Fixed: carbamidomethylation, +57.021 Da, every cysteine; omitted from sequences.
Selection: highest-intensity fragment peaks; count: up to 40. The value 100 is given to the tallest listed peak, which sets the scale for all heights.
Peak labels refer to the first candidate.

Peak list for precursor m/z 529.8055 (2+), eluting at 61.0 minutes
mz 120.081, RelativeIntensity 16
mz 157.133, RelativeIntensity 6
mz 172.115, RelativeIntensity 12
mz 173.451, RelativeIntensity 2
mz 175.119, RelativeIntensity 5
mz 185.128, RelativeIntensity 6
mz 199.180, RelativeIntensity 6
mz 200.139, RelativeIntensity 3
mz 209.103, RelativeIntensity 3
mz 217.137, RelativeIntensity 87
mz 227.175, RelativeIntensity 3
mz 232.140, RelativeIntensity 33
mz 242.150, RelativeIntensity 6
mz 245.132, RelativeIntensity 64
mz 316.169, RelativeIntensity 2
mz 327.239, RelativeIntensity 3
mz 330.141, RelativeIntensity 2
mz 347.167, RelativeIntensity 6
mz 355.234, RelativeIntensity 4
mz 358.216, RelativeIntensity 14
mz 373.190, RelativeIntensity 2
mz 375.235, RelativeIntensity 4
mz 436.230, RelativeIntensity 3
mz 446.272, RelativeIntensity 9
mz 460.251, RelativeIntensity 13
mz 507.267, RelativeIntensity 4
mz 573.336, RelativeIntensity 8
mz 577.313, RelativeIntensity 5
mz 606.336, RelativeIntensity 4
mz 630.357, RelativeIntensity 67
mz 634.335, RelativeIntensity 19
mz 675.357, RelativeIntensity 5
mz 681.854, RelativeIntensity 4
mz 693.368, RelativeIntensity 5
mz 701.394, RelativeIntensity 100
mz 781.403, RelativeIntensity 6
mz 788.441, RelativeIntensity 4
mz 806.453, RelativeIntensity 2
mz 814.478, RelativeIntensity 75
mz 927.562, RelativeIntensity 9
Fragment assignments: {"157.133": "int IA-28", "175.119": "y1", "185.128": "int IA", "199.180": "int LI-28", "217.137": "a2", "227.175": "int LI", "232.140": "y2", "242.150": "int IAG", "245.132": "b2", "330.141": "y3-17", "347.167": "y3", "355.234": "int LIAG", "358.216": "b3", "460.251": "y4", "573.336": "y5", "630.357": "y6", "701.394": "y7", "814.478": "y8", "927.562": "y9"}
Putative peptide: MLIAGLIDGR - very strong, 99%
Modified residues: none
Formula: C46H83N13O13S
Mass error: +1.0 ppm
Matched intensity: 81%
Probable co-eluting peptide: NIAHAVSLFGMATVR (3+), giving y3 375.235, b4 436.230, y4 446.272, b5 507.267, y5 577.313, b6 606.336, y6 634.335, b7 693.368, y7 781.403, b8 806.453

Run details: Species in the dataset: Sulfurospirillum multivorans and Sulfurospirillum cavolei NBRC 109482. Sample details: material: cells; extract: crude extract, short SDS gel cleanup. Enzyme: trypsin. Run on Orbitrap Fusion, fragmented with HCD.